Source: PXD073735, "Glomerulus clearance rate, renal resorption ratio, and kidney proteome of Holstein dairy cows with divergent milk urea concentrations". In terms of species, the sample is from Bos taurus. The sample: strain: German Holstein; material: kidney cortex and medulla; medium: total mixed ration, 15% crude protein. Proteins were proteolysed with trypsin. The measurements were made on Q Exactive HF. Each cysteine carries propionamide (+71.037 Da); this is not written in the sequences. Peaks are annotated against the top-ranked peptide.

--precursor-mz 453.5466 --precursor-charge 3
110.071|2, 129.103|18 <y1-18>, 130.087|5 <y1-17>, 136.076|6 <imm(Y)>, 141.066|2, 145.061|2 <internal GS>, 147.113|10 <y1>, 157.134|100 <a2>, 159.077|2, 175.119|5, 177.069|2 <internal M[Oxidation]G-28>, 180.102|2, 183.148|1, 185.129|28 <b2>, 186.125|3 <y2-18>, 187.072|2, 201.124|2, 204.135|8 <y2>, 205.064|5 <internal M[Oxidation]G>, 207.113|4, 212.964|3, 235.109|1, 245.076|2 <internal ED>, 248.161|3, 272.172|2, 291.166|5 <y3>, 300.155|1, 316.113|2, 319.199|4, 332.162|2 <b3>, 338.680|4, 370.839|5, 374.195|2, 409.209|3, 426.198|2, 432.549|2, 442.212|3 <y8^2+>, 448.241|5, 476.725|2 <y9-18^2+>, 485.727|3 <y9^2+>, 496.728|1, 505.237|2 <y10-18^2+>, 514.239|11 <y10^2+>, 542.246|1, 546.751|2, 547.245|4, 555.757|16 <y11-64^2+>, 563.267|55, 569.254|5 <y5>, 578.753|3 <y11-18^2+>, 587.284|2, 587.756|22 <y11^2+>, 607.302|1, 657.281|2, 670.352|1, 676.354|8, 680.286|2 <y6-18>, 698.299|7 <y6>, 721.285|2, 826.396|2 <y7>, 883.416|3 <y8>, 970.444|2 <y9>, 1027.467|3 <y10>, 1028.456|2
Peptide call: AIM[Oxidation]GSGKEDYSGK [99%]
PTMs: oxidation on M3
Formula: C56H91N15O22S
Calculated monoisotopic mass: 1357.6184 Da
Explained intensity: 66%
Backbone bonds with an ion: 10 of 12
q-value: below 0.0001
Organism: Bos taurus
Observed mass: 1357.618 Da
Stretches of unproven order: A1-I2, D9-Y10